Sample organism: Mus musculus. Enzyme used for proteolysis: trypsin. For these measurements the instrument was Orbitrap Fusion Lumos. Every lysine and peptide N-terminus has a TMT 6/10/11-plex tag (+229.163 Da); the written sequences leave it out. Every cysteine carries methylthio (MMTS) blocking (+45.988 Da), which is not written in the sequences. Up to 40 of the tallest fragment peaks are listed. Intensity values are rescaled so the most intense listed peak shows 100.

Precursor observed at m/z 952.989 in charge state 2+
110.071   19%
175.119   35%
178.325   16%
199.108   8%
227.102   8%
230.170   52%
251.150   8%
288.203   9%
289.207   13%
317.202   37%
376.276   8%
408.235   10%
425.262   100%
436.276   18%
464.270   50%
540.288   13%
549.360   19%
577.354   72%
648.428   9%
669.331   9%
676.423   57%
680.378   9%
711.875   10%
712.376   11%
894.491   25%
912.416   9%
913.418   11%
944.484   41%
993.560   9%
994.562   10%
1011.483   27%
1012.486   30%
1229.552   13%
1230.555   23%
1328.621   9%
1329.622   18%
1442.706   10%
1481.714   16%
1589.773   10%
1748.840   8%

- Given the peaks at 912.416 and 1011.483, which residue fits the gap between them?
  The distance between the peaks is 99.067, which fits the residue mass of valine (V), 99.068.

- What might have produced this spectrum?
  SFLVW(diox)VNEEDHLR
Probability: 0.90
Other contenders: none found

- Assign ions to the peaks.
  y1 +R (175.12), y2 +L (288.20), y3 +H (425.26), y4 +D (540.29), y5 +E (669.33), y7 +NE (912.42), y8 +V (1011.48), y9 +W(diox) (1229.55), y10 +V (1328.62), b1 +S (317.20), b2 +F (464.27), b3 +L (577.35), b4 +V (676.42), b5 +W(diox) (894.49), b6 +V (993.56), y3-NH3 (408.24), a1 (289.21), a2 (436.28), a3 (549.36), a4 (648.43), prec-NH3++ (944.48), internal HL (251.15), immonium H (110.07), whole tag (230.17), y7 isotope (913.42), b6 isotope (994.56), y8 isotope (1012.49)

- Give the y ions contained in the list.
  y1, y2, y3, y4, y5, y7, y8, y9 and y10.